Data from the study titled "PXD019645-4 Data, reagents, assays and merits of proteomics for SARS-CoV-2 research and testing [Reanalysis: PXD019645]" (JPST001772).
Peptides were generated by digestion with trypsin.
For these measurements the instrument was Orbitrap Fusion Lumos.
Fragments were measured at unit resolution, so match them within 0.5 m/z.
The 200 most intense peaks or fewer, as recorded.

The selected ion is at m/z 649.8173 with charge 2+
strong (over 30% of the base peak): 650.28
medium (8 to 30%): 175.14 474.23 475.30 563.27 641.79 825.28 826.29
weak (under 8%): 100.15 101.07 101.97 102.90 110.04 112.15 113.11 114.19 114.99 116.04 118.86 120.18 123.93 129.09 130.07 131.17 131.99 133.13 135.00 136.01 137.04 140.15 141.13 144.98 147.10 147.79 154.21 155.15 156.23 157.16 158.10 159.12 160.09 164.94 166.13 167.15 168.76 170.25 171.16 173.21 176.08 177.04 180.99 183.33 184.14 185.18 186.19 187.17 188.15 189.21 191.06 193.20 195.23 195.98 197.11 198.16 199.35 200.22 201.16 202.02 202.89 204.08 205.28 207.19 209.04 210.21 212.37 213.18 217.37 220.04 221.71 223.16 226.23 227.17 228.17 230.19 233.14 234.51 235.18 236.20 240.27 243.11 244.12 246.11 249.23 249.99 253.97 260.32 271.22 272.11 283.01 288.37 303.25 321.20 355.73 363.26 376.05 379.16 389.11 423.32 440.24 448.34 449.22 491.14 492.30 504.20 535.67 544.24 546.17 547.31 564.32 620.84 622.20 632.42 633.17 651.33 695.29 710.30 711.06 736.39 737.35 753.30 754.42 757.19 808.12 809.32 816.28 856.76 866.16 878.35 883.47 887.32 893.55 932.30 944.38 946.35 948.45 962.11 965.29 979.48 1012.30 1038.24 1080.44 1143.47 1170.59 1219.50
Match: RYQDFDWLR
Match probability: 99%
Elemental formula: C60H83N17O16 | Precursor error: -0.2 ppm | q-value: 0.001 | Precursor neutral mass: 1297.620 Da | Residues the ladder does not order: R1-Q3, W7-L8
Fragment ions: imm(F) (120.18), a1 (129.09), imm(Y) (136.01), y1-H2O (157.16), y1-NH3 (158.10), imm(W) (159.12), y1 (175.14), y2-NH3 (271.22), b2-NH3 (303.25), b3 (448.34), y3 (474.23), b4-NH3 (546.17), b4 (563.27), precursor-NH3++ (641.79), b5 (710.30), y5 (736.39), b6 (825.28)